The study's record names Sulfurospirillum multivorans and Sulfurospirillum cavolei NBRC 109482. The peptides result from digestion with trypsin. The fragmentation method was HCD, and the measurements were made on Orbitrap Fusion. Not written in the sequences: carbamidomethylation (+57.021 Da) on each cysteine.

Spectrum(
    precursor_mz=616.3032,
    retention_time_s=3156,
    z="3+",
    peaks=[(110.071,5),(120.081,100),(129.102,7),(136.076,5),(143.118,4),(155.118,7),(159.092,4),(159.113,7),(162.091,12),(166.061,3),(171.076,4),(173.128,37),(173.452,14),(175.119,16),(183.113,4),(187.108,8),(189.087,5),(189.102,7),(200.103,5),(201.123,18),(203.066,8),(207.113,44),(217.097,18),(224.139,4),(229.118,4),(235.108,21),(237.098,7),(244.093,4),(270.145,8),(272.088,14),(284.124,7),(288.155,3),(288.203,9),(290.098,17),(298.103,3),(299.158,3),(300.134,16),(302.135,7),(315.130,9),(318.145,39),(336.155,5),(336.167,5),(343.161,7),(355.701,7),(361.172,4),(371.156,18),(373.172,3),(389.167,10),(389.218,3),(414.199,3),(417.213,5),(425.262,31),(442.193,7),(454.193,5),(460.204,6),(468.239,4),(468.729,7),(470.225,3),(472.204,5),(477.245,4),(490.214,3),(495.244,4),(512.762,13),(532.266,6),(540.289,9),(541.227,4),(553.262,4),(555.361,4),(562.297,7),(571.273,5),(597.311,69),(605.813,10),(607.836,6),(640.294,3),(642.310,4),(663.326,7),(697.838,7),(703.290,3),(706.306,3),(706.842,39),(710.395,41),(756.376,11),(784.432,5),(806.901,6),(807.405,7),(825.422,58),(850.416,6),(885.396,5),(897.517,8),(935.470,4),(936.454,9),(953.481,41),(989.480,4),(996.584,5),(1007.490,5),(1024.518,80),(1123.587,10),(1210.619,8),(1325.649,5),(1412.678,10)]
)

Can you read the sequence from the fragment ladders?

For precursor m/z 616.3032 and charge 3+: neutral mass 1845.888 Da.

y series (read from the C-terminus; start 19.018, water plus a proton):
y1 175.119: +156.101 = R
y2 288.203: +113.084 = L/I
y3 425.262: +137.059 = H
y4 540.289: +115.027 = D
y5 597.311: +57.022 = G
y6 710.395: +113.084 = L/I
y7 825.422: +115.027 = D
y8 953.481: +128.059 = Q
y9 1024.518: +71.037 = A
y10 1123.587: +99.069 = V
y11 1210.619: +87.032 = S
y12 1325.649: +115.030 = D
y13 1412.678: +87.029 = S
Taking the last y ion from MH+ leaves 434.22 = residues not identified by this step

The b series is read from the N-terminus and starts from a proton (1.007):
b2 235.108: +234.101 = possibly A + Y, or F + S, or H + P (order not shown)
b3 336.155: +101.047 = T

The complement of y 1412.678 lies 99.07 from b 336.155: V

Together the steps give <234.101>TVSDSVAQDLGDHLR, with each open stretch written as its mass. L is written for L/I.

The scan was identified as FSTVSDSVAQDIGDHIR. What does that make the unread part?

The gap of 234.101 is FS, calculated 234.100.
Whole peptide: calculated 1845.886 Da, measured 1845.888.

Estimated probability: 99%
Matched peaks: 110.071 = Imm-H, 120.081 = Imm-F, 159.113 = int(VS-CO), 171.076 = int(ST-H2O), 173.128 = int(TV-CO), 175.119 = y1, 183.113 = int(TV-H2O), 187.108 = int(VS), 189.087 = int(ST), 200.103 = int(AQ), 201.123 = int(TV), 203.066 = int(SD), 207.113 = a2, 217.097 = b2-H2O, 229.118 = int(DI), 235.108 = b2, 244.093 = int(QD), 270.145 = int(STV-H2O), 272.088 = int(SDS-H2O), 284.124 = int(VSD-H2O), 288.155 = int(STV), 288.203 = y2, 290.098 = int(SDS), 299.158 = y5^2, 302.135 = int(VSD), 315.130 = int(AQD), 318.145 = b3-H2O, 336.155 = b3, 355.701 = y6^2, 373.172 = int(DSVA), 389.167 = int(VSDS), 414.199 = int(VAQD), 417.213 = b4-H2O, 425.262 = y3, 468.239 = y8-H2O^2, 468.729 = y8-NH3^2, 477.245 = y8^2, 512.762 = y9^2, 540.289 = y4, 562.297 = y10^2, 597.311 = y5, 605.813 = y11^2, 663.326 = y12^2, 697.838 = y13-H2O^2, 706.306 = b7-H2O, 706.842 = y13^2, 710.395 = y6, 756.376 = y14^2, 806.901 = y15^2, 807.405 = y7-H2O, 825.422 = y7, 850.416 = y16^2, 935.470 = y8-H2O, 936.454 = y8-NH3, 953.481 = y8, 1007.490 = y9-NH3, 1024.518 = y9, 1123.587 = y10, 1210.619 = y11, 1325.649 = y12, 1412.678 = y13